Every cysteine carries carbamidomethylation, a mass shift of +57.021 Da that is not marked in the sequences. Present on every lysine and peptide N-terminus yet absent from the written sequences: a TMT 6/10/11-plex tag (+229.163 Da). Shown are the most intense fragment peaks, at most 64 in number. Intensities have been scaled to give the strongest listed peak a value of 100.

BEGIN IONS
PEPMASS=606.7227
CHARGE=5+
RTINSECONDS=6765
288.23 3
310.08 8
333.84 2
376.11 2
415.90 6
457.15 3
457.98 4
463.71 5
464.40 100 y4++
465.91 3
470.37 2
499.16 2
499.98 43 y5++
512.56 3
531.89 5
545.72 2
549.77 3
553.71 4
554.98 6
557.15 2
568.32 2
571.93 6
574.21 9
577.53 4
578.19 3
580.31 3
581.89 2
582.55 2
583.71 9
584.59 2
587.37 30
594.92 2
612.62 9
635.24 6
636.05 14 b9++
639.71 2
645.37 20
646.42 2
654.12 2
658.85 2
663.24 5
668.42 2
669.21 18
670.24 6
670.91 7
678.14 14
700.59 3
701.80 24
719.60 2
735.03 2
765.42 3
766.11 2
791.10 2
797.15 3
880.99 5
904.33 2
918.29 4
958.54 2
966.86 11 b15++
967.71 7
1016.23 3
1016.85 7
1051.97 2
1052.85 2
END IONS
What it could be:
#1 IMAPPERDMS(ph)PPEGDVAPPKK, 0.99
Modifications: phosphorylation on S10
Formula: C122[13C]12H221N29[15N]3O40PS2
Theoretical neutral mass: 3028.5736 Da
Precursor error: +1.2 ppm
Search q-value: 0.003
Taxon: Mus musculus

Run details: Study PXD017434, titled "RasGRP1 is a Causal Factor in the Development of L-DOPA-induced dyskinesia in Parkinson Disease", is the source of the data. The sample originates from Mus musculus. The sample: material: striatum; treatment: L-DOPA; extract: phosphopeptide enrichment (Fe-NTA). Proteins were cut into peptides with trypsin. Mass spectrometer Orbitrap Fusion, fragmentation CID. Fragments were measured at unit resolution, so match them within 0.5 m/z.